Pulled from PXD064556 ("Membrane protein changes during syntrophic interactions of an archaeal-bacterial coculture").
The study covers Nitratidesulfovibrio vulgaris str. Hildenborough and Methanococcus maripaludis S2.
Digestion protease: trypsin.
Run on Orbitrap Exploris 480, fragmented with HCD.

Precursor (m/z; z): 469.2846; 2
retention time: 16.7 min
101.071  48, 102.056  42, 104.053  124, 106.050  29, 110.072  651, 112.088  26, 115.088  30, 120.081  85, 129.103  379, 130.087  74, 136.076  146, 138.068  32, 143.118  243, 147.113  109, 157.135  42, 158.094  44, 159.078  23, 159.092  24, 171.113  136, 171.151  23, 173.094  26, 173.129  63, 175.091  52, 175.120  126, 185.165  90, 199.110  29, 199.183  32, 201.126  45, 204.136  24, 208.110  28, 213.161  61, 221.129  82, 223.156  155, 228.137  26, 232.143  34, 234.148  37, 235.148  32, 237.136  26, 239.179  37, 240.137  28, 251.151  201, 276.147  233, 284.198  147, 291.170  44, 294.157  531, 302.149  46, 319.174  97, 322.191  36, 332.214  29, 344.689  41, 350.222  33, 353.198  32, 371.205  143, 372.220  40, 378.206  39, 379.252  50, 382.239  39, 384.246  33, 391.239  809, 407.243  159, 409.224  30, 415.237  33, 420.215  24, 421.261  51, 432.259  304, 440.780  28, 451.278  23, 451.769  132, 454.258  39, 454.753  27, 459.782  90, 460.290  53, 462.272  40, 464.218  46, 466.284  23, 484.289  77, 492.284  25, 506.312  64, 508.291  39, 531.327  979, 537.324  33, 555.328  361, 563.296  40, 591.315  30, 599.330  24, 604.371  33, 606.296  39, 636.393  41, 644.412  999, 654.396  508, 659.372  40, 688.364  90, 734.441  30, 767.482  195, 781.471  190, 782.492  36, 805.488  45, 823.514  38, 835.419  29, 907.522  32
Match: GVHLVLSGR (99%)
Modifications: none
Precursor error: +4.4 ppm
Backbone bonds with an ion: 7 of 8
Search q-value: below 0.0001
From protein: corrinoid adenosyltransferase (cobO, Q72C81)
Residues: 124-132
Protein's organism: Nitratidesulfovibrio vulgaris
Order not fixed by the main ion series: G1-V2
Ion assignments: 175.120 y1, 232.143 y2, 319.174 y3, 432.259 y4, 531.327 y5, 644.412 y6, 781.471 y7, 391.239 y7++, 294.157 b3, 407.243 b4, 506.312 b5, 158.094 y1-NH3, 302.149 y3-NH3, 382.239 y7-H2O++, 276.147 b3-H2O, 129.103 a2, 173.129 int LS-CO, 185.165 int LV-CO, 201.126 int LS, 213.161 int LV, 223.156 int HL-CO, 237.136 int VH, 251.151 int HL, 350.222 int VHL, 110.072 Imm-H, 112.088 Imm-R-NH3
Probable co-eluting peptide: GLIVAIHSK, charge 2, m/z 469.30; its peaks: 147.113 y1, 171.113 b2, 284.198 b3, 371.205 y3, 484.289 y4, 555.328 y5, 654.396 y6, 767.482 y7